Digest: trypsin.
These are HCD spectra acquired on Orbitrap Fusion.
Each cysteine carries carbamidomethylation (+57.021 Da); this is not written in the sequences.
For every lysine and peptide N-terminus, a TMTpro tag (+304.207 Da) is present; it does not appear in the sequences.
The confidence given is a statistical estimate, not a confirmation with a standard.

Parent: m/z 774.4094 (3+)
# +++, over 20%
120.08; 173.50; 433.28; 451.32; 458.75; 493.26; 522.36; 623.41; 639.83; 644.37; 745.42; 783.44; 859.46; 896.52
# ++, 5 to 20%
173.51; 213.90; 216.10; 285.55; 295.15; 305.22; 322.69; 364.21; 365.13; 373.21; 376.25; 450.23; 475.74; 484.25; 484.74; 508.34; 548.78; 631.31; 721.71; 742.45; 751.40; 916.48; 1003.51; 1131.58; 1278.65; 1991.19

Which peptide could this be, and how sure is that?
{"AGPNTNGSQFFICTAK": "secure"}

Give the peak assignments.
ion	m/z
immonium F	120.08
internal-NT	216.10
internal-FF	295.15
whole tag	305.22
b1	376.25
b2	433.28
y1	451.32
y2	522.36
y3	623.41
b4	644.37
b5	745.42
y4	783.44
b6	859.46
y5	896.52
b7	916.48
b8	1003.51
b9	1131.58
b10	1278.65